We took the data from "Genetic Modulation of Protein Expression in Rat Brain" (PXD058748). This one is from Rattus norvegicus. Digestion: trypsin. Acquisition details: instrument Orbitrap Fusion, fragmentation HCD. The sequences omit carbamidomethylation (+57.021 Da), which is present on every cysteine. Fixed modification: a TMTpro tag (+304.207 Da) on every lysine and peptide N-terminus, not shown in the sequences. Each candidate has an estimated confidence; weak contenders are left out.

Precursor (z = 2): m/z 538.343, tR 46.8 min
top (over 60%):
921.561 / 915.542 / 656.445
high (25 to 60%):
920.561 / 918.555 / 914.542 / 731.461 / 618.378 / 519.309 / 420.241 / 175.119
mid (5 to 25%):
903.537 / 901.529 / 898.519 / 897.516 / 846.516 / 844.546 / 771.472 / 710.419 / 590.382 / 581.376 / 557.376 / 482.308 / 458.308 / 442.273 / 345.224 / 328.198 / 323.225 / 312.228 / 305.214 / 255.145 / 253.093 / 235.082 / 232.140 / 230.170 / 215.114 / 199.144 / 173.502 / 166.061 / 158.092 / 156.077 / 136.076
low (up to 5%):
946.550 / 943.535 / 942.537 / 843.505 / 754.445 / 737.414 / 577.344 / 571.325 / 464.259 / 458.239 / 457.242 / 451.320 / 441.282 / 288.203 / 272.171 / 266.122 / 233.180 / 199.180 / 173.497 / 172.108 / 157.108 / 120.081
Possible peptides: {"DVVILGR": "85%", "DVVLLGR": "10%"}
PTMs: only the fixed ones | Calculated mass: 1074.6722 Da | Bond coverage: 6 of 6 | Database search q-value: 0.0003 | Order not fixed by the main ion series: none
Peak identities (best match): 656.445 = y6 | 618.378 = b3 | 175.119 = y1 | 731.461 = b4 | 519.309 = b2 | 420.241 = b1 | 158.092 = y1-NH3 | 328.198 = y3-NH3 | 215.114 = y2-NH3 | 232.140 = y2 | 345.224 = y3 | 458.308 = y4 | 557.376 = y5 | 305.214 = tag ion | 312.228 = internal VVI | 590.382 = a3 | 844.546 = b5 | 199.144 = internal VV | 441.282 = y4-NH3 | 157.108 = y1-H2O